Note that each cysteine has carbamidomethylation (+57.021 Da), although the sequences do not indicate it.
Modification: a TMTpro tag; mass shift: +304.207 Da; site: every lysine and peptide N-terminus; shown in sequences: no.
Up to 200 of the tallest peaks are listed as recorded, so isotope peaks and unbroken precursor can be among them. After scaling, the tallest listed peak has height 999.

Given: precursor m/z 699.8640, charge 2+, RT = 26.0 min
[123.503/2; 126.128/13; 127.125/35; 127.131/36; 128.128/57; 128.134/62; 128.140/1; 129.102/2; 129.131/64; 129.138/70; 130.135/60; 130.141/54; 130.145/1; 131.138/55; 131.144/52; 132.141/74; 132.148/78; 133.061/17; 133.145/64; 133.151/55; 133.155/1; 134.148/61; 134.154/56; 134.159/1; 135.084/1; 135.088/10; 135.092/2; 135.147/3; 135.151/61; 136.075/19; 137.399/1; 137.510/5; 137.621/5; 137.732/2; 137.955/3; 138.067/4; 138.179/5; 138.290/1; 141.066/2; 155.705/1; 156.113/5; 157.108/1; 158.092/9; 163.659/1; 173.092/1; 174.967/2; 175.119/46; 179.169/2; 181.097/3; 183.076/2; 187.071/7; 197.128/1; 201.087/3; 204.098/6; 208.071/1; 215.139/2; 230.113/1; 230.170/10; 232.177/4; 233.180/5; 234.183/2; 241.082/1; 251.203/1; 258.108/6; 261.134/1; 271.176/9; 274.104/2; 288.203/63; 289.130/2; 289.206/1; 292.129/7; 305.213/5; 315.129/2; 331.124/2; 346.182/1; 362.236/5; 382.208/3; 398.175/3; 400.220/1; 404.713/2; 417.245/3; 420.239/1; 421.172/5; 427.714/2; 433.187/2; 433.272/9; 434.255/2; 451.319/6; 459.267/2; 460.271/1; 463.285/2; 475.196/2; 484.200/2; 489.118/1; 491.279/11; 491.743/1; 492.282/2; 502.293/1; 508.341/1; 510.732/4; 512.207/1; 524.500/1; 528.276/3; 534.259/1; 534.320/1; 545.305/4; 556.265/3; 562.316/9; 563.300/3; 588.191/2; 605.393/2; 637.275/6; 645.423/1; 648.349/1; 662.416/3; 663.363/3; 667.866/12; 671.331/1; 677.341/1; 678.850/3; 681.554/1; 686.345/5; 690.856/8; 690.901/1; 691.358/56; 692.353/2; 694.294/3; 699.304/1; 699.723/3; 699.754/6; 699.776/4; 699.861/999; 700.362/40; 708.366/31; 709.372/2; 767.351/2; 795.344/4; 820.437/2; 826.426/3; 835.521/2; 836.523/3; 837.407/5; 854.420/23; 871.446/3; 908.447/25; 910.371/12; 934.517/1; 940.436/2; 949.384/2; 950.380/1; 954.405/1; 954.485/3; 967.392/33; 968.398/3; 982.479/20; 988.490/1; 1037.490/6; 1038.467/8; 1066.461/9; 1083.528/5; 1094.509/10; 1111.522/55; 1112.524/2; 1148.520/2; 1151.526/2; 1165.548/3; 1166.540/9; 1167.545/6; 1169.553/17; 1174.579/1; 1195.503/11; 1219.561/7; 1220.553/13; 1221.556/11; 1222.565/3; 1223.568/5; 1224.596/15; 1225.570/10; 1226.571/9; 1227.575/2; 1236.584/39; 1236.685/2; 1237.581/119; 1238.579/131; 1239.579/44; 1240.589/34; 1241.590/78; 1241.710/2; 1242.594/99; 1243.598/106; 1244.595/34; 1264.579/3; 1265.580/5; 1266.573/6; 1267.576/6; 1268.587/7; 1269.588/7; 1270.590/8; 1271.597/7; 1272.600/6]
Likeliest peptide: GEAEYQEIR - 99%
Modifications: only the fixed ones; Chemical formula: C54[13C]7H96N14[15N]2O21; Error: +1.6 ppm; Explained intensity: 68%; Bond coverage: 8 of 8; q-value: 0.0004; Organism: Mus musculus; Precursor neutral mass: 1397.713 Da
Marked peaks: 699.861 [precursor++] | 132.148 [tag reporter] | 132.141 [tag reporter] | 129.138 [tag reporter] | 129.131 [tag reporter] | 133.145 [tag reporter] | 288.203 [y2+] | 128.134 [tag reporter] | 135.151 [tag reporter] | 134.148 [tag reporter] | 130.135 [tag reporter] | 128.128 [tag reporter] | 134.154 [tag reporter] | 691.358 [b4+] | 1111.522 [b7+] | 133.151 [tag reporter] | 131.138 [tag reporter] | 130.141 [tag reporter] | 131.144 [tag reporter] | 175.119 [y1+] | 700.362 [precursor++ isotope] | 127.131 [tag reporter] | 127.125 [tag reporter] | 708.366 [y5+] | 908.447 [y7+] | 854.420 [b5+] | 982.479 [b6+] | 136.075 [imm Y] | 1224.596 [b8+] | 126.128 [tag reporter] | 491.279 [b2+] | 562.316 [b3+] | 158.092 [y1-NH3+] | 271.176 [y2-NH3+] | 690.856 [precursor-H2O++] | 1037.490 [y8+] | 1083.528 [a7+] | 421.172 [internal EYQ] | 305.213 [whole tag] | 362.236 [b1+] | 837.407 [y6+] | 510.732 [y8-NH3++] | 545.305 [y4+] | 826.426 [a5+] | 663.363 [a4+] | 417.245 [y3+] | 528.276 [y4-NH3+] | 954.485 [a6+] | 135.147 [tag reporter] | 1112.524 [b7+ isotope] | 463.285 [a2+] | 709.372 [y5+ isotope] | 492.282 [b2+ isotope] | 128.140 [tag reporter] | 157.108 [y1-H2O+] | 534.320 [a3+] | 400.220 [y3-NH3+] | 133.155 [tag reporter] | 134.159 [tag reporter] | 534.259 [internal YQEI] | 130.145 [tag reporter] | 289.206 [y2+ isotope]

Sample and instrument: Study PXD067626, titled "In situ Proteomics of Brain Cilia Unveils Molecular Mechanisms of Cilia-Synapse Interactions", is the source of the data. The biological material was derived from Mus musculus. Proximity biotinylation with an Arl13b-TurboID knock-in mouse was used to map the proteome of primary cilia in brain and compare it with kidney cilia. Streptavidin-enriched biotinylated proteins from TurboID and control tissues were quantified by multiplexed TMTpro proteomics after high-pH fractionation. Experimental condition: extract: streptavidin-enriched biotinylated proteins; fraction: fraction 1. Cleaved with trypsin. Spectra were acquired by HCD fragmentation.